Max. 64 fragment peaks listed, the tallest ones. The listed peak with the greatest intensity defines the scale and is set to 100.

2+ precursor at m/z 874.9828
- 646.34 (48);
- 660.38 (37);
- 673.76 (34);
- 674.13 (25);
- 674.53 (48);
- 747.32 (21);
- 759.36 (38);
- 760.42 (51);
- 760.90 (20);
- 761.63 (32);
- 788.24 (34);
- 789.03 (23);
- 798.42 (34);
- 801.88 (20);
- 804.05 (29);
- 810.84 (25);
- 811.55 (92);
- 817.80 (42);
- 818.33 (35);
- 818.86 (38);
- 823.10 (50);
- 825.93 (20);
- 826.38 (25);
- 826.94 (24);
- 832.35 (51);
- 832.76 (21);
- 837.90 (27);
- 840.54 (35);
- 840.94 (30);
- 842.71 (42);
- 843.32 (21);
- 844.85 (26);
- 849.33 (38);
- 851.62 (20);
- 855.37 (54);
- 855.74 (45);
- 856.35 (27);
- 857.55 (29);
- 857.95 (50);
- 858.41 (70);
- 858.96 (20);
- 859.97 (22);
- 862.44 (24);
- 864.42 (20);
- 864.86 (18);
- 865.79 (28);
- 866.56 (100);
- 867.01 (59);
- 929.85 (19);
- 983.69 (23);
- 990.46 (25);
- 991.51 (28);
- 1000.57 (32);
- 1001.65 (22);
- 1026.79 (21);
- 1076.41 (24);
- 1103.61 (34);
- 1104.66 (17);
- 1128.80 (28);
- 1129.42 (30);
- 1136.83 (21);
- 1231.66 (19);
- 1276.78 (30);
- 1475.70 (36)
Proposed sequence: SSLDAFKQILKNEGAK (99%)
Chemical formula: C77H129N21O25
Calculated mass: 1747.9468 Da
Mass error: +2.4 ppm
Explained intensity: 17%
Bonds covered: 7 of 15
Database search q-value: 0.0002
Source protein: ADP,ATP carrier protein 1, mitochondrial (AAC1, P31167)
Order not shown by the fragments: L3-D4, A5-F6, Q8-I9, N12-K16
Matched peaks:
- 646.34 (48) "y6";
- 660.38 (37) "?";
- 673.76 (34) "?";
- 674.13 (25) "y12^2";
- 674.53 (48) "?";
- 747.32 (21) "?";
- 759.36 (38) "y7";
- 760.42 (51) "?";
- 760.90 (20) "?";
- 761.63 (32) "?";
- 788.24 (34) "y14^2";
- 789.03 (23) "?";
- 798.42 (34) "?";
- 801.88 (20) "?";
- 804.05 (29) "?";
- 810.84 (25) "?";
- 811.55 (92) "?";
- 817.80 (42) "?";
- 818.33 (35) "?";
- 818.86 (38) "?";
- 823.10 (50) "?";
- 825.93 (20) "?";
- 826.38 (25) "?";
- 826.94 (24) "?";
- 832.35 (51) "?";
- 832.76 (21) "?";
- 837.90 (27) "?";
- 840.54 (35) "?";
- 840.94 (30) "?";
- 842.71 (42) "?";
- 843.32 (21) "?";
- 844.85 (26) "?";
- 849.33 (38) "?";
- 851.62 (20) "?";
- 855.37 (54) "?";
- 855.74 (45) "?";
- 856.35 (27) "?";
- 857.55 (29) "?";
- 857.95 (50) "?";
- 858.41 (70) "?";
- 858.96 (20) "?";
- 859.97 (22) "?";
- 862.44 (24) "?";
- 864.42 (20) "?";
- 864.86 (18) "?";
- 865.79 (28) "prec-H2O^2";
- 866.56 (100) "?";
- 867.01 (59) "?";
- 929.85 (19) "?";
- 983.69 (23) "?";
- 990.46 (25) "b9";
- 991.51 (28) "?";
- 1000.57 (32) "y9";
- 1001.65 (22) "y9 iso1";
- 1026.79 (21) "?";
- 1076.41 (24) "?";
- 1103.61 (34) "b10";
- 1104.66 (17) "b10 iso1";
- 1128.80 (28) "y10";
- 1129.42 (30) "?";
- 1136.83 (21) "?";
- 1231.66 (19) "b11";
- 1276.78 (30) "?";
- 1475.70 (36) "?"

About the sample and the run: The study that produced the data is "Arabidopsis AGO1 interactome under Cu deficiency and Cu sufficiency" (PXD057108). Origin (species): Arabidopsis thaliana. Sample conditions: strain: Col-0; material: seedlings; time: 12 days growth; extract: Strep-Tactin affinity purification of TST-AGO1 complexes. The proteins had been digested by trypsin. Acquisition details: instrument Orbitrap Fusion, fragmentation CID. Expect fragment mass errors of up to 0.5 m/z.